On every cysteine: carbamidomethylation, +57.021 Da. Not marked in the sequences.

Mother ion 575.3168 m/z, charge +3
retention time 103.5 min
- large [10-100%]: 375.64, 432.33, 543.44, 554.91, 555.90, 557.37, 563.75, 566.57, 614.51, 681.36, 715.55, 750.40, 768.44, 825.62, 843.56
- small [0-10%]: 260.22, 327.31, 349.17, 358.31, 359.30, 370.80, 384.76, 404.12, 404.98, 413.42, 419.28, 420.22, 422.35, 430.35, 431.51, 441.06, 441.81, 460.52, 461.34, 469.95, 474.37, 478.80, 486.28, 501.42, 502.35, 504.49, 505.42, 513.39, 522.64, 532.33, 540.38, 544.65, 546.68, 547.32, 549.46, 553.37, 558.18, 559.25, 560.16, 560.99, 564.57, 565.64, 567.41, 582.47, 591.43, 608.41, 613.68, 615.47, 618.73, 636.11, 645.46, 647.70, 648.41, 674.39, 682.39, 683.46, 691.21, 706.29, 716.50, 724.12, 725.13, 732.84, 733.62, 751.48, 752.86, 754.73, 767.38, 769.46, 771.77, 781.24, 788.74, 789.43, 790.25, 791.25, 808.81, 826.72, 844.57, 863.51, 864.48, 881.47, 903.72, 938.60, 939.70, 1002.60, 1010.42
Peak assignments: {"260.22": "y2 +IK", "359.30": "y3 +V", "430.35": "y4 +A", "543.44": "y5 +L", "614.51": "y6 +A", "715.55": "y7 +T", "843.56": "y8 +Q", "422.35": "y8++", "681.36": "b6", "768.44": "b7 +S", "881.47": "b8 +L", "555.90": "b10++ +QT", "683.46": "b13++ +ALA", "825.62": "y8-H2O", "563.75": "y11-NH3++", "750.40": "b7-H2O", "432.33": "b8-H2O++", "615.47": "y6 M+1", "682.39": "b6 M+1", "716.50": "y7 M+1", "751.48": "b7-H2O M+1", "769.46": "b7 M+1", "826.72": "y8-H2O M+1", "844.57": "y8 M+1"}
Interpretation: [+43.0058]-SAEHNVSLQTALAVIK (80%)
Precursor neutral mass: 1722.929 Da

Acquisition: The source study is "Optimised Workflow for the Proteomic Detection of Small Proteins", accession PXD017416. Organism(s): Bacillus subtilis subsp. subtilis str. 168. Cleavage enzyme: trypsin. MS/MS fragmentation: CID. Fragments were measured at unit resolution, so match them within 0.5 m/z.